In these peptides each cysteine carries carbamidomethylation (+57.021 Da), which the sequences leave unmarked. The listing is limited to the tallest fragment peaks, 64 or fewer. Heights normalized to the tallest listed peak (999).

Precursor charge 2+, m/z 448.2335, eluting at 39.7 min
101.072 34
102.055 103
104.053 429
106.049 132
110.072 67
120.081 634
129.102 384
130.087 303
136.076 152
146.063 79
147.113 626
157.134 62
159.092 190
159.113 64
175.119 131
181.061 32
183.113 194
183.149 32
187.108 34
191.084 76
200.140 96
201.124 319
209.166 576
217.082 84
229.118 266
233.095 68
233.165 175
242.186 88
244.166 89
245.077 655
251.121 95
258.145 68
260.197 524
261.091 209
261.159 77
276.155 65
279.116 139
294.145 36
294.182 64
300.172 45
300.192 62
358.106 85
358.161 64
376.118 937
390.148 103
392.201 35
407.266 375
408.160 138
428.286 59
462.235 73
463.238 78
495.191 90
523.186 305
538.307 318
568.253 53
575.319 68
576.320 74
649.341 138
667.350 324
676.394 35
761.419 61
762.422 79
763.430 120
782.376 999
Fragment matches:
- immonium E, 102.055
- immonium M, 104.053
- immonium F, 120.081
- y1-H2O+, 129.102
- y1-NH3+, 130.087
- y1+, 147.113
- a2+, 201.124
- DE-CO internal, 217.082
- b2+, 229.118
- EM-CO internal, 233.095
- FL-CO internal, 233.165
- y2-H2O+, 242.186
- DE internal, 245.077
- MF-CO internal, 251.121
- y2+, 260.197
- EM internal, 261.091
- FL internal, 261.159
- MF internal, 279.116
- DEM-H2O internal, 358.106
- b3+, 358.161
- DEM internal, 376.118
- EMF-H2O internal, 390.148
- MFL internal, 392.201
- y3+, 407.266
- EMF internal, 408.160
- DEMF internal, 523.186
- y4+, 538.307
- y5-H2O+, 649.341
- y5+, 667.350
- y6+, 782.376
Peptide: IDEMFLK
Est. probability: 99%
Modifications: none | Calculated monoisotopic mass: 894.4521 Da | Precursor mass error: +0.4 ppm | Share of listed intensity explained: 74% | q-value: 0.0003 | Protein's organism: Macrostomum lignano | Neutral mass: 894.452 Da | Stretches of unproven order: none

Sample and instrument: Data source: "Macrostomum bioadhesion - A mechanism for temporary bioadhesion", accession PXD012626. The sample was obtained from Macrostomum lignano. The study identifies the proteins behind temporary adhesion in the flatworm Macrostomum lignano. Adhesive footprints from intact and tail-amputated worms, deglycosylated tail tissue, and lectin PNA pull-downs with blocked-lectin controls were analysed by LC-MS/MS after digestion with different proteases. Recorded for this sample: strain: DV1; material: tail tissue; extract: deglycosylated. The sample was digested using trypsin. Precursors were fragmented using HCD; instrument: Q Exactive.